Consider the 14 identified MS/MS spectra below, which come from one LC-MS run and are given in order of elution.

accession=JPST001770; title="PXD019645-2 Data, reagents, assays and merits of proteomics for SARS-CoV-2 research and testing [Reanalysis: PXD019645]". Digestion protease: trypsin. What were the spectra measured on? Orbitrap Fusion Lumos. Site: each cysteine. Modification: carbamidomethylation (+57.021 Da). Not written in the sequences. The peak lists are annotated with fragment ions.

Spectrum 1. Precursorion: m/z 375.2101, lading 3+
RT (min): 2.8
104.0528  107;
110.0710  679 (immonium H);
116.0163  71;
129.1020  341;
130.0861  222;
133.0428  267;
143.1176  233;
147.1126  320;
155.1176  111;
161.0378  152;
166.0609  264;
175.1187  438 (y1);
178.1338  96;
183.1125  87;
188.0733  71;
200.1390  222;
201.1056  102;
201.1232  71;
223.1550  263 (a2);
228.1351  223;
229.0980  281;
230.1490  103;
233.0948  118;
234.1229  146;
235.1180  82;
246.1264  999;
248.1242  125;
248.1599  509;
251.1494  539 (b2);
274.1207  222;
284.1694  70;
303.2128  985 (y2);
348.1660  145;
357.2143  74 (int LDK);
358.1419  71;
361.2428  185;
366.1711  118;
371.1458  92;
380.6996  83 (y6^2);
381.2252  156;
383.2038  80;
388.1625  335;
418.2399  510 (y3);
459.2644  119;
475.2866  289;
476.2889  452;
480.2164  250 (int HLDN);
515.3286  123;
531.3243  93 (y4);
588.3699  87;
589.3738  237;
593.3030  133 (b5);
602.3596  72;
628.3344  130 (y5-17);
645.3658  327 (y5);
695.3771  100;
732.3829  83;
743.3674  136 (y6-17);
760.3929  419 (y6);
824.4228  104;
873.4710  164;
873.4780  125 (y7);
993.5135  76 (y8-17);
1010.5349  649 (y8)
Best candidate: IHLDNLDKR (0.90)
Bond coverage: 8 of 8

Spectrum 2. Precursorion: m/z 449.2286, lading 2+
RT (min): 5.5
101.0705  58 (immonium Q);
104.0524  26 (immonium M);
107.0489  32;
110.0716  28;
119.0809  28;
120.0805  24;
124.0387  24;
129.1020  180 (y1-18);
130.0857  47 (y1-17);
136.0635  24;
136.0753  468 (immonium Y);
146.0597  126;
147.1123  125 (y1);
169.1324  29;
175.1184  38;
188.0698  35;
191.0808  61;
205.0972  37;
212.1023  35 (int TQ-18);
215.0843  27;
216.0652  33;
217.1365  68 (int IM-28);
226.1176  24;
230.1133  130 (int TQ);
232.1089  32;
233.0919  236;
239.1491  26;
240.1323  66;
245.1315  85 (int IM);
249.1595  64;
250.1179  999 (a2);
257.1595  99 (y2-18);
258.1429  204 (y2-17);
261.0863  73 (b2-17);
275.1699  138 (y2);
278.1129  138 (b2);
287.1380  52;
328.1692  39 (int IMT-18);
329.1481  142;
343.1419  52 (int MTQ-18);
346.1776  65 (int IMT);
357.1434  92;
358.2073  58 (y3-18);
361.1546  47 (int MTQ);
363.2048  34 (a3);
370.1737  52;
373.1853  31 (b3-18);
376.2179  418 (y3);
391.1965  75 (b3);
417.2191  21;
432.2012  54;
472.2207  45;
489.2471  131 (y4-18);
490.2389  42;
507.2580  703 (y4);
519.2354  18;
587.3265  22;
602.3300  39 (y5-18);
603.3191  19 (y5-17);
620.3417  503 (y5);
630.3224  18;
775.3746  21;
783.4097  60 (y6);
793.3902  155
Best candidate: NYIMTQK (0.99)
Bond coverage: 6 of 6

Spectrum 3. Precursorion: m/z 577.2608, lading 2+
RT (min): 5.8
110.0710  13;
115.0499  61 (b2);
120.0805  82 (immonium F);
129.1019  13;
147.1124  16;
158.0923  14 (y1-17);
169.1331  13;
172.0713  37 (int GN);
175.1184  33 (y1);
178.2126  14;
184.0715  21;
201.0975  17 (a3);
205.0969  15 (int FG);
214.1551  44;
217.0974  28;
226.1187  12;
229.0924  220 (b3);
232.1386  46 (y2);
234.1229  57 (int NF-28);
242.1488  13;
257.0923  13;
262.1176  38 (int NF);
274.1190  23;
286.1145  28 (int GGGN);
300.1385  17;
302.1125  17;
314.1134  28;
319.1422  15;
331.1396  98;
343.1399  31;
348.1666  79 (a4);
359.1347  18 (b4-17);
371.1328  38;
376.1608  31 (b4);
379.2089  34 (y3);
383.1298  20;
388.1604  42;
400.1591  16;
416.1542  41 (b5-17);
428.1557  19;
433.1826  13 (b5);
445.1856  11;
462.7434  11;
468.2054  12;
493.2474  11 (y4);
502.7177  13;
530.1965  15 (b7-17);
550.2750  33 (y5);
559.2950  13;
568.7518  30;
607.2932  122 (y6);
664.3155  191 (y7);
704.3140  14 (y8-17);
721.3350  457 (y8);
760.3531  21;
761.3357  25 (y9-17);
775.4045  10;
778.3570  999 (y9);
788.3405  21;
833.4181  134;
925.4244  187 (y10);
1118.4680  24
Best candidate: GGNFGGGGGNFGR (0.99)
Bond coverage: 11 of 12

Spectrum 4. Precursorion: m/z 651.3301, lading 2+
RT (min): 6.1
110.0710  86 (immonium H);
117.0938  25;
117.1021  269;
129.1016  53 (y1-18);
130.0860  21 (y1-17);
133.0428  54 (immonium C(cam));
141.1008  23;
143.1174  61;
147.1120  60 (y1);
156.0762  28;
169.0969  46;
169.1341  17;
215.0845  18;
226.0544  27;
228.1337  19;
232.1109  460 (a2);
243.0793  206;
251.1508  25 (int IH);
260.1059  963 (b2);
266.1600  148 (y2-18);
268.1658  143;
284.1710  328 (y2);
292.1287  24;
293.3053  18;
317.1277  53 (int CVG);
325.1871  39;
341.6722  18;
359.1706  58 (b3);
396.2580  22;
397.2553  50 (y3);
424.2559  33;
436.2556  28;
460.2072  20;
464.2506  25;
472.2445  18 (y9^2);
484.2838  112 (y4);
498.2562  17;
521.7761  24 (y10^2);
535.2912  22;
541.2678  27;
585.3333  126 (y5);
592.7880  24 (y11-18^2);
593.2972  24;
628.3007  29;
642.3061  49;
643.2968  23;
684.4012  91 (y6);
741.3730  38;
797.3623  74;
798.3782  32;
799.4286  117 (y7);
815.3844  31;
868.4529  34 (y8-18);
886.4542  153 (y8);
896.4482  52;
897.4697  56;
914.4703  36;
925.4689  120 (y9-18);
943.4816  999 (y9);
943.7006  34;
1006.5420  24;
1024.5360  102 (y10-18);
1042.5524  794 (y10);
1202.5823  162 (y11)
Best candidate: VCVGSDVTSIHK (0.99)
Bond coverage: 11 of 11

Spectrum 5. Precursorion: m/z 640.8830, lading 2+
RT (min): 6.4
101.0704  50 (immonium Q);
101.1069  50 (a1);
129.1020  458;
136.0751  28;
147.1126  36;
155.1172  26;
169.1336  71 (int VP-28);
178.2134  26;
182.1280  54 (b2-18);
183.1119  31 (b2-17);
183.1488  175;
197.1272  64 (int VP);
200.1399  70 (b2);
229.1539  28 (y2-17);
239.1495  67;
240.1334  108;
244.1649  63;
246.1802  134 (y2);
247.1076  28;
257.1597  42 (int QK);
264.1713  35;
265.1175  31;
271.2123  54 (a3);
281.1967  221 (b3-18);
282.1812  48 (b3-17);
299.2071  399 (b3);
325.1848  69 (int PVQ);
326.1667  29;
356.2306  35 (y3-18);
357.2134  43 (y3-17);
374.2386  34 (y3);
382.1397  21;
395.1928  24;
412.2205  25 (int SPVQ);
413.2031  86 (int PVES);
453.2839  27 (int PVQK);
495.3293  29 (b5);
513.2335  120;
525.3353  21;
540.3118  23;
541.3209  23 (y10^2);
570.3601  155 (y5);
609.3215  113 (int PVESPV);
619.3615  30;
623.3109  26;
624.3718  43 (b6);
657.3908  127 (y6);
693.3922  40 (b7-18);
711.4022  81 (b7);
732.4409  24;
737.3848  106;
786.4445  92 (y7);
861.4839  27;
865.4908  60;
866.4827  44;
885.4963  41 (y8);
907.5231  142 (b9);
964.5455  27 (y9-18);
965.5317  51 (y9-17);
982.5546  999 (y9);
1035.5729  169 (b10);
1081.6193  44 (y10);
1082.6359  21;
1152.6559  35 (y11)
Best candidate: KAVPVESPVQKV (0.99)
Bond coverage: 9 of 11

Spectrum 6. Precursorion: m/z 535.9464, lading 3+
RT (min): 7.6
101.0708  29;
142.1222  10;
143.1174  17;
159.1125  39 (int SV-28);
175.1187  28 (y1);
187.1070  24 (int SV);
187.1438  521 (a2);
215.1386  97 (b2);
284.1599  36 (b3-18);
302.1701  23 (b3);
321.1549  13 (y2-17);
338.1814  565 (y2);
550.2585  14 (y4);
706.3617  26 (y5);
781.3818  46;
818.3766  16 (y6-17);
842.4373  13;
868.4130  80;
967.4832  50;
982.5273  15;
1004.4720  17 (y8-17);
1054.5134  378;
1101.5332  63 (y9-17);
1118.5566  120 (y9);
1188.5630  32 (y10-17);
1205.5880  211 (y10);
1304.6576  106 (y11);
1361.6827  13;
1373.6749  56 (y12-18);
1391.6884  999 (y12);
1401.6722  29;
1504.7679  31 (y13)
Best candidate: TLSVSPSVERPDYR (0.99)
Bond coverage: 9 of 13

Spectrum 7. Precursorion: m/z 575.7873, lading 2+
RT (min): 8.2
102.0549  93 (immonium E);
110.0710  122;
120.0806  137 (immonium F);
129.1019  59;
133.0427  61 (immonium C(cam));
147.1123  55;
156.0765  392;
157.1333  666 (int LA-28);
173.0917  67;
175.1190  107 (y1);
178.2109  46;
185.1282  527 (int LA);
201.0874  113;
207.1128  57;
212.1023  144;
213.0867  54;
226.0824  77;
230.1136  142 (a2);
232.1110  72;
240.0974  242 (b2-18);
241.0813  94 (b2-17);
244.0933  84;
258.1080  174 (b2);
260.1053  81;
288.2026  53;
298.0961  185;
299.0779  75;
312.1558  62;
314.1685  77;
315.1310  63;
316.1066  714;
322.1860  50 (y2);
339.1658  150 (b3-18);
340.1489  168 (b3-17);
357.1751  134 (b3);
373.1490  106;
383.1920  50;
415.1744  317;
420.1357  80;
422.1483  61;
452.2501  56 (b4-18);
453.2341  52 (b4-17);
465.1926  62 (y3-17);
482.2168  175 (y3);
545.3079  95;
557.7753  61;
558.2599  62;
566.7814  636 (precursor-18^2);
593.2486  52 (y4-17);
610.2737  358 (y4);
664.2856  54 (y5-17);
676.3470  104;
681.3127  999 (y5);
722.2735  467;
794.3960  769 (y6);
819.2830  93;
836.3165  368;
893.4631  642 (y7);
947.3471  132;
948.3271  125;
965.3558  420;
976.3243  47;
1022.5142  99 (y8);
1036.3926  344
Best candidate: QEVLAQCFR (0.99)
Bond coverage: 8 of 8

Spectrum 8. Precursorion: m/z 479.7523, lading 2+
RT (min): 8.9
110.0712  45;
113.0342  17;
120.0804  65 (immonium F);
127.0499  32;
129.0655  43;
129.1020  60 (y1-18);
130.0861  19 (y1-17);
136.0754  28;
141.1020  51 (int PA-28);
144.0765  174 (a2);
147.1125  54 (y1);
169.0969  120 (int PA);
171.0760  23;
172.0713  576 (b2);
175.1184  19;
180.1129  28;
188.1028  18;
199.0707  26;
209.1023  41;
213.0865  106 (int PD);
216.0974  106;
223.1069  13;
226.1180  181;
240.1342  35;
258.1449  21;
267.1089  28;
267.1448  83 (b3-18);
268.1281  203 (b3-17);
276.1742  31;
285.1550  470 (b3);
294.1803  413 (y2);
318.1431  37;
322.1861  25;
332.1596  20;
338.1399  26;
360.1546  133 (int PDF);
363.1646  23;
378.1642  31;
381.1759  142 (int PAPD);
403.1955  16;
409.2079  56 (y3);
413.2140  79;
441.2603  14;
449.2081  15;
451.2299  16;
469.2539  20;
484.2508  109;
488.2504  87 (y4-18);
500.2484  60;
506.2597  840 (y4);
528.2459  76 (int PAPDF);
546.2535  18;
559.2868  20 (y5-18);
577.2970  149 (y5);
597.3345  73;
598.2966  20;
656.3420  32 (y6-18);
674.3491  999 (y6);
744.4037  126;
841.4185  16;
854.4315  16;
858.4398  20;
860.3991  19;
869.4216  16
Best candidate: NGLPAPDFK (0.99)
Bond coverage: 7 of 8

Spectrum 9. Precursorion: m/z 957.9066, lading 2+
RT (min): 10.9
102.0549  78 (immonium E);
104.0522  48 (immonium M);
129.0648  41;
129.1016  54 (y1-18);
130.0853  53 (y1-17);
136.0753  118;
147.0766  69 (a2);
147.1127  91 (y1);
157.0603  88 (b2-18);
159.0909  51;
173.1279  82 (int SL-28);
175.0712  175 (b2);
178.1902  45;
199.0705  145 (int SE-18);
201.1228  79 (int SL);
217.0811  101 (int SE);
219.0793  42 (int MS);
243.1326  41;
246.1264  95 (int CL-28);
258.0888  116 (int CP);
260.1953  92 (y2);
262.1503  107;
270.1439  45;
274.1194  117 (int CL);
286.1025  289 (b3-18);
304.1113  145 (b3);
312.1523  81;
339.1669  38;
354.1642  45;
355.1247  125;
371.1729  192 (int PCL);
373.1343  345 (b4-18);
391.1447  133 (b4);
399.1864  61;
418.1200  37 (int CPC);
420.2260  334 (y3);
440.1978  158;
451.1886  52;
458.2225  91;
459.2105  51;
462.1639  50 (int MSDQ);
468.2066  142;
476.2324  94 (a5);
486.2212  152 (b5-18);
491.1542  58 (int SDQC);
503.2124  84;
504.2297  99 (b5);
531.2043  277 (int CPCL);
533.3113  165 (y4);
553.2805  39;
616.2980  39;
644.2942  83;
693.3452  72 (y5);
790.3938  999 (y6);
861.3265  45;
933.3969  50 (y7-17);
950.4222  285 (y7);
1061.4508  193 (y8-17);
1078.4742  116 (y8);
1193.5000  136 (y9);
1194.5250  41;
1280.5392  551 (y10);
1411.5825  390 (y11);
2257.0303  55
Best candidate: SSESLMSDQCPCLCIK (0.99)
Bond coverage: 14 of 15

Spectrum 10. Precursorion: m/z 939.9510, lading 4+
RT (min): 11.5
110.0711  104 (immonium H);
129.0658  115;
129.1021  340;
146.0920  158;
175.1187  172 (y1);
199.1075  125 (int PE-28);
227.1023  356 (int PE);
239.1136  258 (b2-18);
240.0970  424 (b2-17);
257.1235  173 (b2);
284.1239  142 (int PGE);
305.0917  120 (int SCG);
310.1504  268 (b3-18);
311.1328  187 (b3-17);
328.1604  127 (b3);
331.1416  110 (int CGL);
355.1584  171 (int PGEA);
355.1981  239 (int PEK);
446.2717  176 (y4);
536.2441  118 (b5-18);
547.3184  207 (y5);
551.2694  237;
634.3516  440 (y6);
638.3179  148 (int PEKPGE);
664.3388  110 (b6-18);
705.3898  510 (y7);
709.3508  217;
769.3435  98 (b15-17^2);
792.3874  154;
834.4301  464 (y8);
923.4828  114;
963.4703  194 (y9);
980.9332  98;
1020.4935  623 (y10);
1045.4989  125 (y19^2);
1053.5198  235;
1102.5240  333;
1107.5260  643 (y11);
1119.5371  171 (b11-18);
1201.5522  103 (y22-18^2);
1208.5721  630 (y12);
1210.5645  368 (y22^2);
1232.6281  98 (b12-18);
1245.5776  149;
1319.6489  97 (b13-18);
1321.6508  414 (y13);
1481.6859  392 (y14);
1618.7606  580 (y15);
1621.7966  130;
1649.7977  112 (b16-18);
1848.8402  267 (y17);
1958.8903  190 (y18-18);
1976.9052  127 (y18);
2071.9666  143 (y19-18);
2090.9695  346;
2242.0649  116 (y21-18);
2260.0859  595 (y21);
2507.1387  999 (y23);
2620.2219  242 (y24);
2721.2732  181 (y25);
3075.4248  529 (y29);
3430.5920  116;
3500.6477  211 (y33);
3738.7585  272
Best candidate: QQAPEKPGEATLSCGLLQTEHCLTSGEEASTSALR (0.99)
Bond coverage: 24 of 34

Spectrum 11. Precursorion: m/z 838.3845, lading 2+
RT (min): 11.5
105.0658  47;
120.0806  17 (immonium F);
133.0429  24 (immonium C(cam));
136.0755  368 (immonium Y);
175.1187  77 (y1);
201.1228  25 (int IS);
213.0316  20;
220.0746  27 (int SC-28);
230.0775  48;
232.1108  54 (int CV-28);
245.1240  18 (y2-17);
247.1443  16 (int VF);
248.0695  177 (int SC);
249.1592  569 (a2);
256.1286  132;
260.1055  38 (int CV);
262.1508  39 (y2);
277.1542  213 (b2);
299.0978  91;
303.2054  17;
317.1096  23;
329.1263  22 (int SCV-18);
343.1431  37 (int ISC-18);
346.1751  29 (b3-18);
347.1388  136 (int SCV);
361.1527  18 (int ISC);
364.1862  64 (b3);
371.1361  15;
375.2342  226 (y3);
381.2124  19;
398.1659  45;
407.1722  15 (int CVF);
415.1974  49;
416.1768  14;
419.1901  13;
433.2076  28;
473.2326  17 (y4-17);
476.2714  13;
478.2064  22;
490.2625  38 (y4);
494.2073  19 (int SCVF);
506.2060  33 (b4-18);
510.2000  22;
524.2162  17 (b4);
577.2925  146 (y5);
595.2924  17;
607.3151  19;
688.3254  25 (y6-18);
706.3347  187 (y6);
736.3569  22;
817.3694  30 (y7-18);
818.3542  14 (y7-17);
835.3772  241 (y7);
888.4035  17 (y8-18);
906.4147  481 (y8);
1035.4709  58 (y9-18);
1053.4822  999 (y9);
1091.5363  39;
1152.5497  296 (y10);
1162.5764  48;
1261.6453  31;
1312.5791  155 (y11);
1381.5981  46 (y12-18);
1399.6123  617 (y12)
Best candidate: YISCVFAEESDLSR (0.99)
Bond coverage: 12 of 13

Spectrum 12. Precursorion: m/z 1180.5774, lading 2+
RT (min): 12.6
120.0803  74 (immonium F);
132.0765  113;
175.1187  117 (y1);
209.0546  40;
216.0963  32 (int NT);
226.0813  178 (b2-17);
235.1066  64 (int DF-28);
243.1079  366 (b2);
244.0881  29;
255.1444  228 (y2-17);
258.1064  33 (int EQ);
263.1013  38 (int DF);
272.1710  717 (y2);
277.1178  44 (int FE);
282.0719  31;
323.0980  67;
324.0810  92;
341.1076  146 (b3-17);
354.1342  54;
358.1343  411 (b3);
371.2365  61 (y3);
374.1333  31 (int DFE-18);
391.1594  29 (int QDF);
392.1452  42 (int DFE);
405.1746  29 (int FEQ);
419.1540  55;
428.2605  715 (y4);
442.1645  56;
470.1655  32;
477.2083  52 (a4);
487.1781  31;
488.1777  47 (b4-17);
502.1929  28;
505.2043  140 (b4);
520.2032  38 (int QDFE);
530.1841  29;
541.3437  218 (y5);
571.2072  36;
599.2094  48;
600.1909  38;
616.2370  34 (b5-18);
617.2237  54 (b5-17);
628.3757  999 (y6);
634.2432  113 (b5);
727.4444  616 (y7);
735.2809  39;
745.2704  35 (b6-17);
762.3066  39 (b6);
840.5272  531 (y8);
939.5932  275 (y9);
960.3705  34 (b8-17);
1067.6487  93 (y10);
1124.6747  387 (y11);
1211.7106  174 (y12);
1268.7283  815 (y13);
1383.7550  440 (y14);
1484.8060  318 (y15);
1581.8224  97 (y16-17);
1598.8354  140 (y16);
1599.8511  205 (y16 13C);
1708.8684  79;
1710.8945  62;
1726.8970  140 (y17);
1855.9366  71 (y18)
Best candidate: NQDFEQNTDGSGQVIVSIGVPR (0.99)
Bond coverage: 20 of 21

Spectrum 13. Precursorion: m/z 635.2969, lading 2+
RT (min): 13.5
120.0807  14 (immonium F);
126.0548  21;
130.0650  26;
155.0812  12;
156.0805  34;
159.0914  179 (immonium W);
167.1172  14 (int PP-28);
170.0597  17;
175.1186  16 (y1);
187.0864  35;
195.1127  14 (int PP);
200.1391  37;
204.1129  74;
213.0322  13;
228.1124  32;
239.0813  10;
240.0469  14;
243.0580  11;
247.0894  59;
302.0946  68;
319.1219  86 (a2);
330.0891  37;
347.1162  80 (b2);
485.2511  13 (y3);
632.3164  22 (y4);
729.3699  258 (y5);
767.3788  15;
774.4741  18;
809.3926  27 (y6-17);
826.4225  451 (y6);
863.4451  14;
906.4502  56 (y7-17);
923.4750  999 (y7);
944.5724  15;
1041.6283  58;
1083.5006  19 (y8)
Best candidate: WCPPPFFYR (0.99)
Bond coverage: 7 of 8

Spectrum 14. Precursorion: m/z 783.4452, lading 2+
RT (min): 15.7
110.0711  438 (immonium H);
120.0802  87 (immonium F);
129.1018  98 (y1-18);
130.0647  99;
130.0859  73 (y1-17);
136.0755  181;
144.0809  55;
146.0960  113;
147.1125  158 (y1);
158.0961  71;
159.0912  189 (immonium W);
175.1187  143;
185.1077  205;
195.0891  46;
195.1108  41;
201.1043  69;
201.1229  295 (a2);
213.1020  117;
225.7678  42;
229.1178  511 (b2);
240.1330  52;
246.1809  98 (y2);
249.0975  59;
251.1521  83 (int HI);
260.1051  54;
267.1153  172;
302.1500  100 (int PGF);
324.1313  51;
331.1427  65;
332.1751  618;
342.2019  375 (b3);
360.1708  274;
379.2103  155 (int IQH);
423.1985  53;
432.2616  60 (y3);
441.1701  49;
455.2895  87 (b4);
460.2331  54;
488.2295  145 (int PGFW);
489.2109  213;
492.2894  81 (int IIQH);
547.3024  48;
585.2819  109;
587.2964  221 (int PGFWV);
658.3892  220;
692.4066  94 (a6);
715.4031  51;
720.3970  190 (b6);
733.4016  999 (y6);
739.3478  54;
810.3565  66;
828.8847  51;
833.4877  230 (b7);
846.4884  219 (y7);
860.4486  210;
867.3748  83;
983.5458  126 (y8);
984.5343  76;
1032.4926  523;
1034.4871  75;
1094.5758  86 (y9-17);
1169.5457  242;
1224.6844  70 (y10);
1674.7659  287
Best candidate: DLIIQHIPGFWVK (0.99)
Bond coverage: 9 of 12